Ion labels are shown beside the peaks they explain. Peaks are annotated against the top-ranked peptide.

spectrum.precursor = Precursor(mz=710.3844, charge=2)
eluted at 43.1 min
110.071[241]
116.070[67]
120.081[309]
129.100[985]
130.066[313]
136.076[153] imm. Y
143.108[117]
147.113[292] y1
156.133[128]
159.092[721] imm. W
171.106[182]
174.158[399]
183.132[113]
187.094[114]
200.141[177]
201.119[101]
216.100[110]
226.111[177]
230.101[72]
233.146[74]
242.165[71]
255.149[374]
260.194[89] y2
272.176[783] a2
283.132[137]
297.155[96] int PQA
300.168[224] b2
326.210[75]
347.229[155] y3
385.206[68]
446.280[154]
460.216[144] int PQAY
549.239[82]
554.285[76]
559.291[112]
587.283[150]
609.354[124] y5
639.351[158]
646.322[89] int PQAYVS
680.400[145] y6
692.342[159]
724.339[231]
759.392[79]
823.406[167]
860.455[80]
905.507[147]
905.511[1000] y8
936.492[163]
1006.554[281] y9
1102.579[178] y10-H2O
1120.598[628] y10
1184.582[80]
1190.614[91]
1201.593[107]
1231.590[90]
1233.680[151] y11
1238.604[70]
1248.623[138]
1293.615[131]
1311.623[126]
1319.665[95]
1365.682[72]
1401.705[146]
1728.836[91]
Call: WLNTPQAYVSLK
ID confidence: 0.99
Could also be: nothing close
Mods: none
Elemental formula: C67H102N16O18
Cleavages seen: 9 of 11
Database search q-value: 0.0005

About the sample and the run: The peptides result from digestion with trypsin.